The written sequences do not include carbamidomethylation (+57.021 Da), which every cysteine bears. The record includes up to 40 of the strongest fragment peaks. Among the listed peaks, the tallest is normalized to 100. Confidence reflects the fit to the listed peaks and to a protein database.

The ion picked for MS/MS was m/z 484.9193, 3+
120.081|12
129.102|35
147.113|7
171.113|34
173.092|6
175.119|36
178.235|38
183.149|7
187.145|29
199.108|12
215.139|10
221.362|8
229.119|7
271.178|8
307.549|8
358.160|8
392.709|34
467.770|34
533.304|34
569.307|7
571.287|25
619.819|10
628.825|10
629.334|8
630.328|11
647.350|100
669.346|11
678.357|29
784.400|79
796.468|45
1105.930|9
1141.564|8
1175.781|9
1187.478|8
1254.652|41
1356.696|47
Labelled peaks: y1 +R 175.119; y5 533.304; y6 +N 647.350; y7 +H 784.400; y7²⁺ 392.709; y10 +DEL 1141.564; y10²⁺ 571.287; y11 +L 1254.652; y12²⁺ +T 678.357; b2 +PT 199.108; b6 669.346; y6-H2O 629.334; y6-NH3 630.328; a2 171.113; internal TL-CO 187.145; internal TL 215.139; internal LD 229.119; internal LDE 358.160
Best match: PTLDELHNASLSR (confidence 0.99)
Modified residues: none; Precursor error: -0.5 ppm; Matched intensity: 63%; Cleavages seen: 7 of 12; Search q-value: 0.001; Residues whose order the peaks leave open: D4-L6, A9-S12

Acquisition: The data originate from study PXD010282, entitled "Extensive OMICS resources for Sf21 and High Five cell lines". Species in the dataset: Spodoptera frugiperda and Trichoplusia ni. Conditions of this sample: strain: High Five; material: cells; extract: tryptic peptides, high pH reversed-phase prefractionated; method: MaxQuant Andromeda peak list, HCD FTMS. For digestion, trypsin was used. Charge deconvolution was applied to those fragments whose charge was readable.